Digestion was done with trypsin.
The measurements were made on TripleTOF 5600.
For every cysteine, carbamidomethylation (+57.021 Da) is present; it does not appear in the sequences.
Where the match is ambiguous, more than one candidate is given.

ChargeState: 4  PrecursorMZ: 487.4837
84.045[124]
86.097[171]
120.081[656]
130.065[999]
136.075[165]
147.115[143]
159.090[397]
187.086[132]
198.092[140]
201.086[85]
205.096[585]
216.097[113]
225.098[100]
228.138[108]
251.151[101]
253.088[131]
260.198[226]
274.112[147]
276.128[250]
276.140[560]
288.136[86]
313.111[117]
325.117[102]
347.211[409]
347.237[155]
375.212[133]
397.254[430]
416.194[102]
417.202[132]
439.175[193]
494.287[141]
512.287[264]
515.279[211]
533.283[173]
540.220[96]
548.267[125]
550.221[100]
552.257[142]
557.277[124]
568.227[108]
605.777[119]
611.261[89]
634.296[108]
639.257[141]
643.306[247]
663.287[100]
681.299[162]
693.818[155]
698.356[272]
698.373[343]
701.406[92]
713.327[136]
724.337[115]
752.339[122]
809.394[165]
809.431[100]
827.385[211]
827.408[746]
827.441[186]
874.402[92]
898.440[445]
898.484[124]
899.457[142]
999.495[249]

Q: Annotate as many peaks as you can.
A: 147.115: y1 +K, 260.198: y2 +L, 397.254: y3 +H, 512.287: y4 +D, 698.356: y5 +W, 827.408: y6 +E, 898.440: y7 +A, 999.495: y8 +T, 557.277: y9 2+ +N, 643.306: y11 2+ +GD, 693.818: y12 2+ +T, 205.096: b2 +FG, 809.394: y6-H2O, 548.267: y9-H2O 2+, 605.777: y10-H2O 2+, 634.296: y11-H2O 2+, 827.385: y14-H2O 2+, 187.086: b2-H2O, 216.097: internal NT, 251.151: internal HL, 288.136: internal WT, 439.175: internal WDH, 552.257: internal WDHL, 84.045: immonium E-H2O, 86.097: immonium L/I, 120.081: immonium F, 159.090: immonium W

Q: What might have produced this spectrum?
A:
- FGAVWTGDNTAEWDHLK (99%)

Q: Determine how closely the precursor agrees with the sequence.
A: With a calculated m/z of 487.4812, the error comes to +5.0 ppm.

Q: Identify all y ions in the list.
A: y1, y2, y3, y4, y5, y6, y7, y8, y9, y11 and y12.